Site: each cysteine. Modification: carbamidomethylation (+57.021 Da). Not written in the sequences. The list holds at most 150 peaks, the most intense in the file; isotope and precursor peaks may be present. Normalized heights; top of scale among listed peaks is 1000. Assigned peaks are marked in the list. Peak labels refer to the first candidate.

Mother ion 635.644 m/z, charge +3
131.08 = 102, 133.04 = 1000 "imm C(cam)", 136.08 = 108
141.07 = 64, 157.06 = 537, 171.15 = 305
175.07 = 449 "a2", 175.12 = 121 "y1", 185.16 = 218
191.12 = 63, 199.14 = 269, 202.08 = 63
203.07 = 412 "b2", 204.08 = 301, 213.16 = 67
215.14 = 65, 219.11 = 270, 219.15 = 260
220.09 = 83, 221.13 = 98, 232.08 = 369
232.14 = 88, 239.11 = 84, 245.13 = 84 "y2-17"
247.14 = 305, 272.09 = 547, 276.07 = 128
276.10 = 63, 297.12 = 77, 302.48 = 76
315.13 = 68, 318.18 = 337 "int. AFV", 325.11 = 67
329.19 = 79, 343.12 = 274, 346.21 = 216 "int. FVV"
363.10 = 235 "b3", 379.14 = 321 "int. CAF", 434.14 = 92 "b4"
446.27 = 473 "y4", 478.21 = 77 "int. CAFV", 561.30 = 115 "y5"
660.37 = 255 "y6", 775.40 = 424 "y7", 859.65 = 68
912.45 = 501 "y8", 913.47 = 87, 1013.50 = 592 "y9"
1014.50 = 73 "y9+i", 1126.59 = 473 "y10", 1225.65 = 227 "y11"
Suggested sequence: SDCAFVVLTHDVDLASR (prob. 0.99)
Mods: only the fixed ones
Formula: C81H129N23O28S
Share of listed intensity explained: 55%
Bond coverage: 12 of 16
Precursor neutral mass: 1903.910 Da
Order taken from the database: S1-D2, F5-V6, L14-S16

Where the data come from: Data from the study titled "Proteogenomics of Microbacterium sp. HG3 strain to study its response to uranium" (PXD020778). The biological material was derived from Microbacterium sp. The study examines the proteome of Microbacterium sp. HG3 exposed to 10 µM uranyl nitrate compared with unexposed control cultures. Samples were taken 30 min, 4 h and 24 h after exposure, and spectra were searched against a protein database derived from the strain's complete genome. Conditions of this sample: strain: HG3. The digestion used trypsin. Tandem mass spectra were obtained on Q Exactive HF.